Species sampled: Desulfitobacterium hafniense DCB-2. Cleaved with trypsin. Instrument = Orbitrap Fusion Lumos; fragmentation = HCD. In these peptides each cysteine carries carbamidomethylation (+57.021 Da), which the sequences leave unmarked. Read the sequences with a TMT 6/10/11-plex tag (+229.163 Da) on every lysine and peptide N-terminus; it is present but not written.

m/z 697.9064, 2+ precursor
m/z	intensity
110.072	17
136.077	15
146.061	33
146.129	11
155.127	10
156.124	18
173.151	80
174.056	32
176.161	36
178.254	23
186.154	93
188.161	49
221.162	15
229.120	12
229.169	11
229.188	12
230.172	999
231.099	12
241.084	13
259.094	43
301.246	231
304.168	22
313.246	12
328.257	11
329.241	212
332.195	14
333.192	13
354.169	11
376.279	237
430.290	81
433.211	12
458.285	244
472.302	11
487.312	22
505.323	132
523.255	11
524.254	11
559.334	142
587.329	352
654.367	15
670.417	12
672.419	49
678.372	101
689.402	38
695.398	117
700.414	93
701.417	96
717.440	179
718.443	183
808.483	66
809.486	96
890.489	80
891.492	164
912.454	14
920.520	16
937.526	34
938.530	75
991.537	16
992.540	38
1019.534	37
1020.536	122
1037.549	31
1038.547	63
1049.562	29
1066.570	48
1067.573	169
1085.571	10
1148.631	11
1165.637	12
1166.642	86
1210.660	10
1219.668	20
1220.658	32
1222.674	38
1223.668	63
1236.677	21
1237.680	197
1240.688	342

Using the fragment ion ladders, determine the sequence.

Precursor neutral mass is 1393.798 Da (m/z 697.9064, charge state 2+).

Start at 19.018 (water plus a proton) and follow the y series from the C-terminus:
y1 376.279: +357.261 = K(+229.16)
y2 505.323: +129.044 = E
y3 695.398: +190.075 = W(+3.99)
y4 808.483: +113.085 = L/I
y5 937.526: +129.043 = E
y6 1066.570: +129.044 = E
Gap between the last y ion and the whole peptide (MH+): 328.24 = V with the terminal +229.16

Reading from the N-terminal end, the b series starts at a proton (1.007):
b1 329.241: +328.234 = V with the terminal +229.16
b2 458.285: +129.044 = E
b3 587.329: +129.044 = E
b4 700.414: +113.085 = L/I
b5 890.489: +190.075 = W(+3.99)
b6 1019.534: +129.045 = E
Final b -> MH+ less water: 357.26 = K(+229.16)

Spectrum assigned to VEELW(+3.99)EK (calc. 1393.786 Da). These steps cannot tell L from I.

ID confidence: high
Identified fragments: 376.28 y1, 505.32 y2, 695.40 y3, 808.48 y4, 937.53 y5, 1066.57 y6, 329.24 b1, 458.29 b2, 587.33 b3, 700.41 b4, 890.49 b5, 1019.53 b6, 487.31 y2-H2O, 678.37 y3-NH3, 301.25 a1, 430.29 a2, 559.33 a3, 672.42 a4, 991.54 a6, 433.21 internal ELW(+3.99), 230.17 tag ion